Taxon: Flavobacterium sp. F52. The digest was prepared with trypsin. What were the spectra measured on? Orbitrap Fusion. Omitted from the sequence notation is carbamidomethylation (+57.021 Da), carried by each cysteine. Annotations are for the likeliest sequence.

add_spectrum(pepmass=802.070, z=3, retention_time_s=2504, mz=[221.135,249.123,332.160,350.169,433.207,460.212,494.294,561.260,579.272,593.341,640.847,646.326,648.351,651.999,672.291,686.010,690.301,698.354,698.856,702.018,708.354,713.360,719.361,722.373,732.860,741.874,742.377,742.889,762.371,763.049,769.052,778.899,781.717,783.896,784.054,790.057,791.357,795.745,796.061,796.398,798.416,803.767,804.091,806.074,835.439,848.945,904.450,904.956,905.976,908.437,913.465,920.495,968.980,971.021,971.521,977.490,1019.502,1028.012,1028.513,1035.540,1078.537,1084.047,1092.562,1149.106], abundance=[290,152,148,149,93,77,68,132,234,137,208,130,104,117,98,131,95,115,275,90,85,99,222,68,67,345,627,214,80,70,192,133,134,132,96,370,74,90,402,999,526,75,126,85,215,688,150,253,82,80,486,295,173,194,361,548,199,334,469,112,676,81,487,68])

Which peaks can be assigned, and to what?
b2 249.123 | b3-H2O 332.160 | b3 350.169 | b4-H2O 433.207 | b5-H2O 561.260 | b5 579.272 | y4 593.341 | y10++ 640.847 | b6-H2O 690.301 | y11++ 698.354 | y18+++ 719.361 | y5 722.373 | y12-H2O++ 732.860 | y12++ 741.874 | b7-H2O 791.357 | prec-H2O+++ 796.061 | prec-NH3+++ 796.398 | y13++ 798.416 | y14++ 848.945 | b8-H2O 904.450 | y15-NH3++ 904.956 | y15++ 913.465 | y16-NH3++ 968.980 | y16++ 977.490 | y17-NH3++ 1019.502 | y17++ 1028.012 | y17++ 13C 1028.513 | y18++ 1078.537

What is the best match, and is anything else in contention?
#1 TFTTQETLSN(+0.98)SETIKEWFLK	95%